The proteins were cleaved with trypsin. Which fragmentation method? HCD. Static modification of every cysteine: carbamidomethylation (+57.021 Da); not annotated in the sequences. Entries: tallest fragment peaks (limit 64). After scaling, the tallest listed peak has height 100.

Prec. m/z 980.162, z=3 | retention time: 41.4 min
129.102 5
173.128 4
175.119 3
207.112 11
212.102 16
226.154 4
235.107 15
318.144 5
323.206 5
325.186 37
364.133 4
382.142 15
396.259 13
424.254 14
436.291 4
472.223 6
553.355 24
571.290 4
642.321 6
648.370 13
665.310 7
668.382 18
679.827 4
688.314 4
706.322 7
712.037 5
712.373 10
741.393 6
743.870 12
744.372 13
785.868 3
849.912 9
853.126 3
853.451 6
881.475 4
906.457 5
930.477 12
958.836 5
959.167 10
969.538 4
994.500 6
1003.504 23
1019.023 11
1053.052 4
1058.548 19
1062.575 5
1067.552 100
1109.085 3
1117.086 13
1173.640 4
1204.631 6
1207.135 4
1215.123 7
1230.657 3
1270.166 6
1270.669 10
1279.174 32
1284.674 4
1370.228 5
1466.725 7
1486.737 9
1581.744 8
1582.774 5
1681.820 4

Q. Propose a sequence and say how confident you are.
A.
  SFM(+15.99)PNLVPPKIPDGERVDFDDIHRK (prob. 0.99)

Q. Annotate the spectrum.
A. 1067.552 [y18 2+], 325.186 [int(PNL)], 1279.174 [y22 2+], 553.355 [y4], 1058.548 [y18-H2O 2+], 668.382 [y5], 212.102 [int(PN)], 235.107 [b2], 382.142 [b3], 424.254 [int(PNLV)], 744.372 [y12 2+ iso1], 1117.086 [y19 2+], 648.370 [int(PPKIPD)], 743.870 [y12 2+], 930.477 [y7], 1019.023 [y17 2+], 207.112 [a2], 1270.669 [y22-NH3 2+], 959.167 [p-CH4SO 3+ iso1], 849.912 [y14 2+], 1486.737 [y12], 706.322 [b6], 472.223 [int(M(+15.99)PNL)], 642.321 [y10-NH3 2+], 741.393 [b7-CH4SO], 1270.166 [y22-H2O 2+], 318.144 [b3-CH4SO], 323.206 [int(PPK)], 958.836 [p-CH4SO 3+], 906.457 [y15 2+], 129.102 [y1-H2O], 226.154 [int(PK)], 436.291 [int(PPKI)], 688.314 [b6-H2O], 364.133 [b3-H2O], 1230.657 [y21 2+], 853.126 [y22 3+]